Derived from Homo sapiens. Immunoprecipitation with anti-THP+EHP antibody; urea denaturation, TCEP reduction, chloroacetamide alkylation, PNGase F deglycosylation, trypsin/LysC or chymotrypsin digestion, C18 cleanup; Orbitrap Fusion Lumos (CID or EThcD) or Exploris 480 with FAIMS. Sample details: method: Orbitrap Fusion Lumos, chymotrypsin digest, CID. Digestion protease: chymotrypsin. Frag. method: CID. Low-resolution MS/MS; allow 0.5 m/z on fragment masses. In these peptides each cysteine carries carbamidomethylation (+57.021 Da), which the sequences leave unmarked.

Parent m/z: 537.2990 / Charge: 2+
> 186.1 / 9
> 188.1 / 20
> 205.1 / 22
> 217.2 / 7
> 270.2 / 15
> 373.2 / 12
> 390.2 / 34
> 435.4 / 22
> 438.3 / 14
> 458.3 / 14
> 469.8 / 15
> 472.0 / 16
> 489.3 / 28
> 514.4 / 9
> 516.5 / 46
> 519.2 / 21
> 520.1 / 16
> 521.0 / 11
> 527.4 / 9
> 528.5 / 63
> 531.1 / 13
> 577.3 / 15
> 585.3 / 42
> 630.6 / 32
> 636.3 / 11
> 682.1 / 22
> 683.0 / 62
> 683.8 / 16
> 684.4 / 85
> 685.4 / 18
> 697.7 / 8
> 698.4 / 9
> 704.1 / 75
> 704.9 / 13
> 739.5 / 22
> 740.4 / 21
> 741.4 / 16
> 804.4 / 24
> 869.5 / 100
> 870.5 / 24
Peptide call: RLPAFVGQW, 0.99
Modified residues: none
Elemental formula: C52H76N14O11
Calculated mass: 1072.5818 Da
Error: +1.5 ppm
Taxon: Homo sapiens
Precursor neutral mass: 1072.583 Da
Residues whose order the peaks leave open: R1-L2, P3-A4, G7-Q8
Identified fragments:
y1-NH3: 188.1
y1: 205.1
b2: 270.2
y3-NH3: 373.2
y3: 390.2
b8^2+: 435.4
b4: 438.3
y4: 489.3
precursor-H2O^2+: 528.5
b5: 585.3
y5: 636.3
b6: 684.4
b6 iso1: 685.4
y7: 804.4
b8: 869.5
b8 iso1: 870.5